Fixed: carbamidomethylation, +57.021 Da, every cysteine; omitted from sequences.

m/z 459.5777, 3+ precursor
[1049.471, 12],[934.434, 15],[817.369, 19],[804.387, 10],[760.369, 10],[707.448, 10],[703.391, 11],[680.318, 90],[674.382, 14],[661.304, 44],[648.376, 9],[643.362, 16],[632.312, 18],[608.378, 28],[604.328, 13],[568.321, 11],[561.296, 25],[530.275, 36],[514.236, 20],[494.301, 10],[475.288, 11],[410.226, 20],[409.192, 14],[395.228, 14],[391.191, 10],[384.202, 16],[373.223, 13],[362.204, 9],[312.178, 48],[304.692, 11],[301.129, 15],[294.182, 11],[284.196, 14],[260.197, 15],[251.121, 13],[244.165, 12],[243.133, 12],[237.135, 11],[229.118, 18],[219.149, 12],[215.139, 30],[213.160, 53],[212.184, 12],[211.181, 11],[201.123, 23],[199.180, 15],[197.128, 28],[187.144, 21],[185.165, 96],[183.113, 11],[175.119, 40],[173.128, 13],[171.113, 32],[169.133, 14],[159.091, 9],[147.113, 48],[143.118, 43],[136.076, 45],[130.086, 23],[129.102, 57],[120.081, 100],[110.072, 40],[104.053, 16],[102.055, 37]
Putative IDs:
#1 LGLLYHPTCFR	0.99
Mods: only the fixed ones | Calculated monoisotopic mass: 1375.7071 Da | Backbone bonds with an ion: 6 of 10 | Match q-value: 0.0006
Ion assignments:
120.081: Imm-F
680.318: y5
136.076: Imm-Y
143.118: a2
110.072: Imm-H
175.119: y1
171.113: b2
817.369: y6
632.312: y10²⁺
284.196: b3
409.192: y6²⁺
Probably co-isolated: IVLDSSVFSDHR, charge 3, m/z 458.91; its peaks: b2 213.160, y2 312.178, y4 514.236, y5 661.304, y6 760.369, y8 934.434

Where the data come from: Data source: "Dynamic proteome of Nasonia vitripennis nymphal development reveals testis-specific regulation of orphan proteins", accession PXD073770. This sample is of Nasonia vitripennis origin. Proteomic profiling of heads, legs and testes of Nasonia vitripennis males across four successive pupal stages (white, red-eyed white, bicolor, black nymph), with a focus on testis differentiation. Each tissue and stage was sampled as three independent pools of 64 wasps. Digestion protease: trypsin. Instrument for these spectra: Q Exactive HF.